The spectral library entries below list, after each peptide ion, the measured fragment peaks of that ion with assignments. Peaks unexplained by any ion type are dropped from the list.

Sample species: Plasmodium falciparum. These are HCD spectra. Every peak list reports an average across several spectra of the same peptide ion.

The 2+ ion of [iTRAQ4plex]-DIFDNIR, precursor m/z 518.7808
145.11 (31) "intact tag", 157.11 (3) "y1-18", 158.09 (16) "y1-17", 175.12 (75) "y1", 200.14 (12) "internal NI-28"
202.08 (1) "internal DN-28", 228.14 (7) "internal NI", 230.08 (8) "internal DN", 233.17 (3) "internal IF-28", 235.11 (6) "internal FD-28"
260.14 (100) "b1", 261.16 (4) "internal IF", 263.10 (7) "internal FD", 271.18 (10) "y2-17", 288.20 (10) "y2"
343.16 (3) "internal DNI", 345.23 (12) "a2", 373.22 (26) "b2", 376.19 (4) "internal IFD", 377.15 (10) "internal FDN"
385.22 (14) "y3-17", 402.25 (81) "y3", 490.23 (4) "internal IFDN", 492.30 (7) "a3", 500.25 (4) "y4-17"
509.78 (3) "p-18^2", 635.32 (32) "b4", 647.32 (3) "y5-17", 664.34 (31) "y5", 721.37 (3) "a5"
732.34 (2) "b5-17", 749.36 (17) "b5", 777.43 (40) "y6"
Confidence: 98%